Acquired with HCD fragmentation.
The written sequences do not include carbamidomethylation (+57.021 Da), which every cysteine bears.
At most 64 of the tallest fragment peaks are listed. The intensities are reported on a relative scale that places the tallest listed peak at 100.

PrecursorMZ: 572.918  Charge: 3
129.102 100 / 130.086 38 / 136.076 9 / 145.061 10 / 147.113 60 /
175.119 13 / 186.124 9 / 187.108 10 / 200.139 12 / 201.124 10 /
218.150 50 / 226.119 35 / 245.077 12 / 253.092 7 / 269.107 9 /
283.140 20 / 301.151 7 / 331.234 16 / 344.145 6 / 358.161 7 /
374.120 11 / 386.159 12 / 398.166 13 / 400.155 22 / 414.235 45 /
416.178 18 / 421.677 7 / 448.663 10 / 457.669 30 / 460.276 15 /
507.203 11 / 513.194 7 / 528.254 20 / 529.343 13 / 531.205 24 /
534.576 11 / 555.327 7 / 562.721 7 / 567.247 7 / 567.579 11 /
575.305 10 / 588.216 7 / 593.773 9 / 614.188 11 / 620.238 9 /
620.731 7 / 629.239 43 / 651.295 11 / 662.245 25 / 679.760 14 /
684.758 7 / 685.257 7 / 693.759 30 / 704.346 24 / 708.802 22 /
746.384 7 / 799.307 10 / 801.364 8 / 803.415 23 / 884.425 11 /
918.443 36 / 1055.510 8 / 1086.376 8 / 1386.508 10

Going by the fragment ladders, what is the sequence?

The precursor ion at m/z 572.918 carries charge 3+, so its neutral mass is 1715.732 Da.

From the C-terminus, the y series, with water plus one proton (19.018) as its origin:
y1 147.113: +128.095 = K
y2 218.150: +71.037 = A
y3 331.234: +113.084 = L/I
y4 460.276: +129.042 = E
y5 575.305: +115.029 = D
y6 704.346: +129.041 = E
y7 803.415: +99.069 = V
y8 918.443: +115.028 = D
y9 1055.510: +137.067 = H
Gap from the last y ion to MH+: 661.23 = a gap of unknown composition

b series, N-terminal end first, starting from the mass of a proton (1.007):
b? 301.151: +300.144 = a gap of unknown composition
b? 416.178: +115.027 = D
b? 531.205: +115.027 = D
b? 662.245: +131.040 = M
b? 799.307: +137.062 = H
b? 1386.508: +587.201 = a gap of unknown composition
Beyond the last b ion, up to the whole peptide (MH+, less water): 312.22 = maybe R + R

Putting the steps together: {300.144}DDMHDVEDELAK. This is not a full sequence. Mass does not tell L from I, so L stands for either.

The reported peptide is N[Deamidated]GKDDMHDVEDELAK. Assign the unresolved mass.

- N[Deamidated]GK: calculated 300.143, observed 300.144
The whole peptide comes to 1715.731 Da, against 1715.732 measured.

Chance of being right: 0.99
Fragment matches: y1-H2O at 129.10 | y1-NH3 at 130.09 | a2 at 145.06 | y1 at 147.11 | internal GK at 186.12 | y2-H2O at 200.14 | y2-NH3 at 201.12 | y2 at 218.15 | internal ED at 245.08 | internal HD at 253.09 | internal MH at 269.11 | b3-H2O at 283.14 | b3 at 301.15 | y3 at 331.23 | internal DVE at 344.15 | internal DEL at 358.16 | internal EDE at 374.12 | b4-H2O at 398.17 | b7(2+) at 400.16 | b4 at 416.18 | b8-H2O(2+) at 448.66 | b8(2+) at 457.67 | y4 at 460.28 | b9(2+) at 507.20 | b5-H2O at 513.19 | y9(2+) at 528.25 | b5 at 531.21 | y14(3+) at 534.58 | b10-H2O(2+) at 562.72 | precursor-NH3(3+) at 567.25 | precursor-NH3(3+) isotope at 567.58 | y5 at 575.31 | y10(2+) at 593.77 | b11-H2O(2+) at 620.24 | b11-NH3(2+) at 620.73 | b11(2+) at 629.24 | b6 at 662.25 | b12-H2O(2+) at 684.76 | b12-H2O(2+) isotope at 685.26 | b12(2+) at 693.76 | y6 at 704.35 | y12(2+) at 708.80 | b7 at 799.31 | y14(2+) at 801.36 | y7 at 803.42 | y8 at 918.44 | y9 at 1055.51 | b12 at 1386.51